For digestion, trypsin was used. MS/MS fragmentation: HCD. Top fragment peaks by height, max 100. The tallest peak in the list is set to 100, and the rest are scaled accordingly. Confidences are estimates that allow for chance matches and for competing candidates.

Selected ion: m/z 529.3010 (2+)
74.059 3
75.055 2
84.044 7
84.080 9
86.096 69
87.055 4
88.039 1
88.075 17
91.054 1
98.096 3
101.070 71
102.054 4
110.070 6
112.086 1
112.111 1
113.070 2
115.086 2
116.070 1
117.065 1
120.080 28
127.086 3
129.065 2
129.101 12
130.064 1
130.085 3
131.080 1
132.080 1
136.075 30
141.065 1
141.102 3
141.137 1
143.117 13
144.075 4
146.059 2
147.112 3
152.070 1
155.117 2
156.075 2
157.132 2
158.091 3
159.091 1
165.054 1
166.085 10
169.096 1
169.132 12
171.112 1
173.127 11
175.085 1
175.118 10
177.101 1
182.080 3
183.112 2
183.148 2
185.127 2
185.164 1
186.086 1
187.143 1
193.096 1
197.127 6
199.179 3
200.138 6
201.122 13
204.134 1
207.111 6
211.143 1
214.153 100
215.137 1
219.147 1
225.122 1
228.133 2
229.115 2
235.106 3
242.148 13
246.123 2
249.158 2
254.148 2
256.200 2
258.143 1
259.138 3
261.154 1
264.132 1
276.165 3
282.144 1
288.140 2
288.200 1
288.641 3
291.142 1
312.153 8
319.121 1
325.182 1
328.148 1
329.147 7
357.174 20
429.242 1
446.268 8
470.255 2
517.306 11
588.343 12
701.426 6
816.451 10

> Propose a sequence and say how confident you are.
(+57.02)-ALDLAAGITR
Confidence in the match: highly likely, 85%
Other candidates: none of these, less likely, 15%

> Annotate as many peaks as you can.
175.118 -> y(1) | 276.165 -> y(2) | 446.268 -> y(4) | 517.306 -> y(5) | 588.343 -> y(6) | 701.426 -> y(7) | 816.451 -> y(8) | 129.065 -> b(1) | 242.148 -> b(2) | 357.174 -> b(3) | 470.255 -> b(4) | 158.091 -> y(1)-NH3 | 259.138 -> y(2)-NH3 | 429.242 -> y(4)-NH3 | 101.070 -> a(1) | 214.153 -> a(2) | 143.117 -> GI-CO internal | 157.132 -> LA-CO internal | 171.112 -> GI internal | 185.127 -> LA internal | 187.143 -> IT-CO internal | 197.127 -> IT-H2O internal | 201.122 -> LD-CO internal | 215.137 -> IT internal | 229.115 -> LD internal | 74.059 -> Imm-T | 86.096 -> Imm-L/I | 88.039 -> Imm-D | 112.086 -> Imm-R-NH3

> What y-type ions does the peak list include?
y1, y2, y4, y5, y6, y7 and y8.